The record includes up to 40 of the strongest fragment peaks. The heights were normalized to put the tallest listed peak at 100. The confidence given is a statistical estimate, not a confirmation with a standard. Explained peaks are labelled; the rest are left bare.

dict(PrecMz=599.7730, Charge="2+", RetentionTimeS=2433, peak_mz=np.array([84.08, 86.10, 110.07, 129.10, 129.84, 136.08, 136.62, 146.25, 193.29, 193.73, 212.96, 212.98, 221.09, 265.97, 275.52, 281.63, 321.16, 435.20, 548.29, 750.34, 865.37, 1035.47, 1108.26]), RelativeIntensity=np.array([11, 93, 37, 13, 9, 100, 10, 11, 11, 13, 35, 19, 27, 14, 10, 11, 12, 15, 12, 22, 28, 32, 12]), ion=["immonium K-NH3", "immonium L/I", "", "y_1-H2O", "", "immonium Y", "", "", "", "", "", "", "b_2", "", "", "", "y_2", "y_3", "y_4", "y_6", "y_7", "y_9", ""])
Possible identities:
- YGLDSDLNC(+71.04)K (prob. 0.99)
Formula: C50H79N13O19S
Monoisotopic mass: 1197.5336 Da
Explained intensity: 66%
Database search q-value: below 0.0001
Organism: Bos taurus
Neutral mass: 1197.531 Da
Order taken from the database: S5-D6, C9-K10

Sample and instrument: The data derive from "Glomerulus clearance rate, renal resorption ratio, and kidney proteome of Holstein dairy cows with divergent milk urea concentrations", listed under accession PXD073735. The biological source of the sample is Bos taurus. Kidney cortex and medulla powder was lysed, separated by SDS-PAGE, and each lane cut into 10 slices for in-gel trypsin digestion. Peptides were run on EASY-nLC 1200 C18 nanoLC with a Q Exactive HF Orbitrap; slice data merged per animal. Conditions of this sample: strain: German Holstein; material: kidney cortex and medulla; medium: total mixed ration, 15% crude protein. The protease used was trypsin. Spectra were acquired on Q Exactive HF.